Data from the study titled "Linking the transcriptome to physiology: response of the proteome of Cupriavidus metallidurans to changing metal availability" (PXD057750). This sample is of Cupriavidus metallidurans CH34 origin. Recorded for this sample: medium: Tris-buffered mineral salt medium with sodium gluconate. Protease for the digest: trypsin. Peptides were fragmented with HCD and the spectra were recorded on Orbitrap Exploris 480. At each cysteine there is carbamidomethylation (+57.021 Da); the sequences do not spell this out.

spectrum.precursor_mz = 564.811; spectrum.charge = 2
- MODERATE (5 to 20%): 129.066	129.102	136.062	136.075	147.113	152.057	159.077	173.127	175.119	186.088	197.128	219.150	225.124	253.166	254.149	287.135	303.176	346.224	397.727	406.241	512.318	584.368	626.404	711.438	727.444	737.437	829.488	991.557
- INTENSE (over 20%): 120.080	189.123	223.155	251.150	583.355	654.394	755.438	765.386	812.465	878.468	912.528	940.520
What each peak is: 175.119 = y1 +R | 303.176 = y2 +Q | 765.386 = y6 | 878.468 = y7 +I | 991.557 = y8 +L | 251.150 = b2 +HL | 346.224 = b3-H2O | 223.155 = a2 | 136.075 = imm Y
Possible peptides:
1. HLIGLYEQR | 99%
Molecular formula: C51H81N15O14; Theoretical neutral mass: 1127.6087 Da; Backbone bonds with an ion: 5 of 8; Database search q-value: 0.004; Taxon: Cupriavidus metallidurans; Precursor neutral mass: 1127.607 Da; Stretches of unproven order: G4-E7